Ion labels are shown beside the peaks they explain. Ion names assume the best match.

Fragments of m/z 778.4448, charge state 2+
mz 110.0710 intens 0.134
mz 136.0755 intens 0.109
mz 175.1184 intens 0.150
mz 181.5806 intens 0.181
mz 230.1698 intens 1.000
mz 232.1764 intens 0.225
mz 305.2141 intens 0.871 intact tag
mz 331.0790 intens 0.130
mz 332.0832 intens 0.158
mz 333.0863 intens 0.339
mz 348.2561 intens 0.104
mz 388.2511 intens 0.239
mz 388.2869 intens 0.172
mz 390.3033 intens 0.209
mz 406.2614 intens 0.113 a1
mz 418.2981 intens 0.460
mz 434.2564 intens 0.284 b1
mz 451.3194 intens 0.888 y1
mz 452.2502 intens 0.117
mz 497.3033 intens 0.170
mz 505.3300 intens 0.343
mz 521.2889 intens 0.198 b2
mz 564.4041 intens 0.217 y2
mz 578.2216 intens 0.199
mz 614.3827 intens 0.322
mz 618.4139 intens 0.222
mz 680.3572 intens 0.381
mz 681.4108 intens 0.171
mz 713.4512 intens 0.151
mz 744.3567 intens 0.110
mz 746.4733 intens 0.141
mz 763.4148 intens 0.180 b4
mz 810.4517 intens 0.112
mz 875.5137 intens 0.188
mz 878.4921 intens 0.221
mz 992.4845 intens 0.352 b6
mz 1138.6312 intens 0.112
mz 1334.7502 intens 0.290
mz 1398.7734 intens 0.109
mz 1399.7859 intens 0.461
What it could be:
  [TMTpro]-ESLENDLK[TMTpro]: 99%
Modified residues: a TMTpro tag on the N-terminus and a TMTpro tag on K8
Monoisotopic mass: 1554.8750 Da
Precursor error: +0.0 ppm
Backbone bonds with an ion: 5 of 7
Order taken from the database: L3-E4, N5-D6
Apparently also in the isolation window: [TMTpro]-LSLQETEK[TMTpro]/2 at m/z 778.46, with 505.3300 (b2) | 618.4139 (b3) | 681.4108 (y3) | 746.4733 (b4) | 810.4517 (y4) | 875.5137 (b5) | 1138.6312 (y7)

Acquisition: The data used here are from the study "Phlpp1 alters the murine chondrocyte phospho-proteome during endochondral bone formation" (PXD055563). Species of origin: Mus musculus. Conditions of this sample: material: chondrocytes; extract: total protein (unenriched); fraction: 06. Proteolytic enzyme: trypsin. Measurements were performed with Orbitrap Fusion Lumos as the instrument.